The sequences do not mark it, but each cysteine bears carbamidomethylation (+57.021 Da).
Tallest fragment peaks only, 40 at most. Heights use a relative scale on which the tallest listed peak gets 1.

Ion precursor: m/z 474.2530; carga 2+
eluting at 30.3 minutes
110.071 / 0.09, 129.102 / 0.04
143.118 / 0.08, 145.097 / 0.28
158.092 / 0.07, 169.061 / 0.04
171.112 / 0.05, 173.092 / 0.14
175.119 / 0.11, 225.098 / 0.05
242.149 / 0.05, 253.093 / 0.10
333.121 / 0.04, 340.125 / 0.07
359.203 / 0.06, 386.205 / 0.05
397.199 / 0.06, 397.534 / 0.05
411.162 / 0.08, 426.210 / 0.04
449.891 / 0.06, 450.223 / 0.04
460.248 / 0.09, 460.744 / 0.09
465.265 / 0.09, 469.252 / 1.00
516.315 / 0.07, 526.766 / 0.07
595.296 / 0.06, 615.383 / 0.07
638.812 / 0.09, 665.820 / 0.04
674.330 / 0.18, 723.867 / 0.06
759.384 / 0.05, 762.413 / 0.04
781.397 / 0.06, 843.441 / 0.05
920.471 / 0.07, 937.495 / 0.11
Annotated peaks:
516.32	y4
158.09	a2
615.38	y5
386.21	y3-NH3
762.41	y6
333.12	b3
129.10	y1-H2O
169.06	b2-NH3
Putative peptide: NAM(ox)VLQQK, very likely
PTMs: oxidation on M3
Chemical formula: C39H70N12O13S
Calculated monoisotopic mass: 946.4906 Da
Mass error: +0.9 ppm
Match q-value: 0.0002
Source protein: PspA protein (pspA, P9WHP5)
Location: 140-147
Observed mass: 946.491 Da
Order not shown by the fragments: N1-A2, L5-K8

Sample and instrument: The biological source of the sample is Mycobacterium tuberculosis H37Rv. Peptides were produced with trypsin as the protease. Spectrometer: Orbitrap Eclipse.